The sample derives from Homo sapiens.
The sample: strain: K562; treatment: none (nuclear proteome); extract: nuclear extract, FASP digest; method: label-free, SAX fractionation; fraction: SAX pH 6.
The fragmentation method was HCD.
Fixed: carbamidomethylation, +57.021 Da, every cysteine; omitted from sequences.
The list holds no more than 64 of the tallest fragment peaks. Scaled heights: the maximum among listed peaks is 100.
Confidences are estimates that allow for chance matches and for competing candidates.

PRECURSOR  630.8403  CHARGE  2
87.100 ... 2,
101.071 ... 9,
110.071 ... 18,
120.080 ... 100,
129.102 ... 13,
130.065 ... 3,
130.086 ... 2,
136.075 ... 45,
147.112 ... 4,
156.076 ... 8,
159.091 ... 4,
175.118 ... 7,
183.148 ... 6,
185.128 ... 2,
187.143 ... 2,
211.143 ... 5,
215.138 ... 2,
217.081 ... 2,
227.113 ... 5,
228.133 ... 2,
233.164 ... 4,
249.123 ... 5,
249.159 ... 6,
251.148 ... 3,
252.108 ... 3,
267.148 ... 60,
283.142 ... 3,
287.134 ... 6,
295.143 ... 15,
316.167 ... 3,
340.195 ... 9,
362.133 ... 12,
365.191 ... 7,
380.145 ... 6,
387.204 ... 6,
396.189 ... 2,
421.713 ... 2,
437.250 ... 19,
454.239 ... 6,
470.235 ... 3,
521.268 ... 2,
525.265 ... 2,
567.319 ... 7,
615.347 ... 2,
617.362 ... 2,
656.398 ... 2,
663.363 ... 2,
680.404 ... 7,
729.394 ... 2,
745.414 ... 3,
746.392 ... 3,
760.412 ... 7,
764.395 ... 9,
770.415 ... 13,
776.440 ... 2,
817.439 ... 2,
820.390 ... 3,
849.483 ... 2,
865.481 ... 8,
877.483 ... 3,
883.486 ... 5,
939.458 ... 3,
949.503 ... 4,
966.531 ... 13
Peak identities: 340.195 [y3 +HIA] | 454.239 [y4 +N] | 567.319 [y5 +L] | 680.404 [y6 +L] | 865.481 [y8 +GQ] | 966.531 [y9 +T] | 295.143 [b2 +FF] | 396.189 [b3 +T] | 185.128 [y2-H2O] | 949.503 [y9-NH3] | 267.148 [a2] | 228.133 [internal-LN] | 249.123 [internal-FT] | 251.148 [internal-HI] | 252.108 [internal-NH] | 287.134 [internal-TGQ] | 365.191 [internal-LNH] | 101.071 [Q immonium] | 110.071 [H immonium] | 120.080 [F immonium]
Assignment: FFTGQLLNHIA
Confidence: almost certain, 99%
Formula: C60H89N15O15 | Monoisotopic mass: 1259.6663 Da | Error: -0.2 ppm | Explained intensity: 54% | From protein: Nucleolar pre-ribosomal-associated protein 1 (URB1, O60287) | Protein's organism: Homo sapiens | Order taken from the database: G4-Q5, H9-A11